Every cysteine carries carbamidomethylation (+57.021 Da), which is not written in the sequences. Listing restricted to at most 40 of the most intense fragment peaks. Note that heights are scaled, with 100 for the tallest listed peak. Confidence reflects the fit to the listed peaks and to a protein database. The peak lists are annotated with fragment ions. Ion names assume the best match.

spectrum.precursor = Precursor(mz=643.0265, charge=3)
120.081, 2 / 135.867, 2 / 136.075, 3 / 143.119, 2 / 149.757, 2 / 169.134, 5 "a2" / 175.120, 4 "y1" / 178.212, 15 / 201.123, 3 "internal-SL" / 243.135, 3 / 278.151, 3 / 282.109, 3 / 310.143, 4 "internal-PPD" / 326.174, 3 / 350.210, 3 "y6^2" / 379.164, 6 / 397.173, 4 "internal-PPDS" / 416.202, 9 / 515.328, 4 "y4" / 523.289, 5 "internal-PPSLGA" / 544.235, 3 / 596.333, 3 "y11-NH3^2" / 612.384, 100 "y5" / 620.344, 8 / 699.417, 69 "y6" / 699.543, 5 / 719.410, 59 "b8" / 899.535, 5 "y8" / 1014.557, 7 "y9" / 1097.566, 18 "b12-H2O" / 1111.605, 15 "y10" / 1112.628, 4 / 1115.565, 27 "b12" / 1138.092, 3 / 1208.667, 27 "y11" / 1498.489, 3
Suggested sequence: VPPPSLGAPPDSLSPVQLR
Confidence: 99%
Mods: none
Formula: C87H143N23O26
Mass error: +0.1 ppm
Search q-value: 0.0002
Observed mass: 1926.058 Da
Stretches of unproven order: V1-A8, V16-L18

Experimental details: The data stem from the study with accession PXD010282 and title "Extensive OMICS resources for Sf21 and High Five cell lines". Species in the dataset: Spodoptera frugiperda and Trichoplusia ni. The digesting enzyme was trypsin. Charge deconvolution was applied to those fragments whose charge was readable.